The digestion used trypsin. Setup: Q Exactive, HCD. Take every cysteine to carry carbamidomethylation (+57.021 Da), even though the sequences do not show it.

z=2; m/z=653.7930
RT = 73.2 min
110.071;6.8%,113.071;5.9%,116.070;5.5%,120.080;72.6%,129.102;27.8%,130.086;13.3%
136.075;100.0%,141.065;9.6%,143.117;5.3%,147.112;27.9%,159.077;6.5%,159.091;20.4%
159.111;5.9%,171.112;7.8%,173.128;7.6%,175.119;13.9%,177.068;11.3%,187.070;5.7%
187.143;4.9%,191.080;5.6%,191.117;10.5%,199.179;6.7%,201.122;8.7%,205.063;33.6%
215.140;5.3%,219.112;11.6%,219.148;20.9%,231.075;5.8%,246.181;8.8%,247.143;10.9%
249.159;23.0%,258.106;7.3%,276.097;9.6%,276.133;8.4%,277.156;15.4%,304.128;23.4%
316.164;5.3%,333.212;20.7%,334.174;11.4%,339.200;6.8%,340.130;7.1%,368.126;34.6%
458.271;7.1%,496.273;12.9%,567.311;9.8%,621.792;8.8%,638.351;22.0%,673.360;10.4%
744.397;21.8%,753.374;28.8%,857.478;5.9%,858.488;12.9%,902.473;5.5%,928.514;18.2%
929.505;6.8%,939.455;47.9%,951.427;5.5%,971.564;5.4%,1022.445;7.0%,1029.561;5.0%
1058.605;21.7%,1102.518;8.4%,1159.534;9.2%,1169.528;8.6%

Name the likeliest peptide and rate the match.
M[Oxidation]GYWDAAYSVK 0.99

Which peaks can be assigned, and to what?
immonium Y at 136.075; y8 at 939.455; b3 at 368.126; b2 at 205.063; y7 at 753.374; y1 at 147.112; y1-H2O at 129.102; b3-CH4SO at 304.128; y6 at 638.351; y3 at 333.212; immonium W at 159.091; y1-NH3 at 130.086; y4 at 496.273; a2 at 177.068; y5 at 567.311; b2-CH4SO at 141.065; y10 at 1159.534; prec-CH4SO++ at 621.792; y2 at 246.181; y9 at 1102.518; int DAA at 258.106; a3 at 340.130; int DA-CO at 159.077; int DA at 187.070

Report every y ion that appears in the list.
y1, y2, y3, y4, y5, y6, y7, y8, y9 and y10.

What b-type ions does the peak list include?
b2 and b3.